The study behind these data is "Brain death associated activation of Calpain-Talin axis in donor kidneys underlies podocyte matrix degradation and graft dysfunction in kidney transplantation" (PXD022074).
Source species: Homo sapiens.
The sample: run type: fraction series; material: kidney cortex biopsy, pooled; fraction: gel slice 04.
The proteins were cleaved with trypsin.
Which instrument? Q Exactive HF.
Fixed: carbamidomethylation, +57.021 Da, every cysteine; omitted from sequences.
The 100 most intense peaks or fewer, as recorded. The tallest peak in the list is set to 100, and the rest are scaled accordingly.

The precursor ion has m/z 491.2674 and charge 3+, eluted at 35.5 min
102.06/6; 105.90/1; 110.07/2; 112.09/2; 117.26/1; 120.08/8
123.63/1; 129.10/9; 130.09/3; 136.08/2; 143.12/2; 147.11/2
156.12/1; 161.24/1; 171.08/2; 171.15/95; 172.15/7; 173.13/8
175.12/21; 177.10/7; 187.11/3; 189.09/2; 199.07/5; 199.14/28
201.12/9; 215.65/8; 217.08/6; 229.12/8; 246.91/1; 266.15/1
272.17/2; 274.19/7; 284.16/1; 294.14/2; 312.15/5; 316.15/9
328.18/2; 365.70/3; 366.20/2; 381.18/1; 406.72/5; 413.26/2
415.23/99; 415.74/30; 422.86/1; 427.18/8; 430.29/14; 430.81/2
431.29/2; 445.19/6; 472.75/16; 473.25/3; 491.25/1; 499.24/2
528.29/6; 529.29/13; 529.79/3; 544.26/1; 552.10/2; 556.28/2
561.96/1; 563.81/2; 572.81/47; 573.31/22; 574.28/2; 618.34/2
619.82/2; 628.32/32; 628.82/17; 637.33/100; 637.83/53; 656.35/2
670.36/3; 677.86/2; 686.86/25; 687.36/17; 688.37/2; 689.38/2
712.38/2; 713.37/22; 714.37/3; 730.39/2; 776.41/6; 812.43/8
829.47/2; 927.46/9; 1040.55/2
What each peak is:
m/z 175.12: y1 +R
m/z 274.19: y2 +V
m/z 430.29: y3 +R
m/z 215.65: y3 2+
m/z 730.39: y6 +GQD
m/z 365.70: y6 2+
m/z 829.47: y7 +V
m/z 415.23: y7 2+
m/z 472.75: y8 2+ +D
m/z 529.29: y9 2+ +L
m/z 572.81: y10 2+ +S
m/z 637.33: y11 2+ +E
m/z 686.86: y12 2+ +V
m/z 199.14: b2 +VV
m/z 328.18: b3 +E
m/z 413.26: y3-NH3
m/z 528.29: y4-NH3
m/z 656.35: y5-NH3
m/z 712.38: y6-H2O
m/z 713.37: y6-NH3
m/z 812.43: y7-NH3
m/z 406.72: y7-NH3 2+
m/z 927.46: y8-NH3
m/z 1040.55: y9-NH3
m/z 628.32: y11-H2O 2+
m/z 677.86: y12-H2O 2+
m/z 171.15: a2
m/z 173.13: internal SL-CO
m/z 189.09: internal ES-CO
m/z 199.07: internal ES-H2O
m/z 201.12: internal SL
m/z 217.08: internal ES
m/z 229.12: internal VE
m/z 316.15: internal VES
m/z 445.19: internal ESLD
m/z 102.06: E immonium
m/z 112.09: R-NH3 immonium
m/z 172.15: a2 M+1
m/z 366.20: y6 2+ M+1
m/z 415.74: y7 2+ M+1
m/z 431.29: y3 M+1
m/z 529.79: y9 2+ M+1
m/z 573.31: y10 2+ M+1
m/z 628.82: y11-H2O 2+ M+1
m/z 637.83: y11 2+ M+1
m/z 687.36: y12 2+ M+1
m/z 714.37: y6-NH3 M+1
Top hit: VVESLDVGQDRVR (0.99)
Modified residues: none | Formula: C61H106N20O22 | Mass error: +0.9 ppm | Intensity explained: 88% | From protein: Collagen alpha-3(VI) chain (COL6A3, P12111) | Order not fixed by the main ion series: G8-D10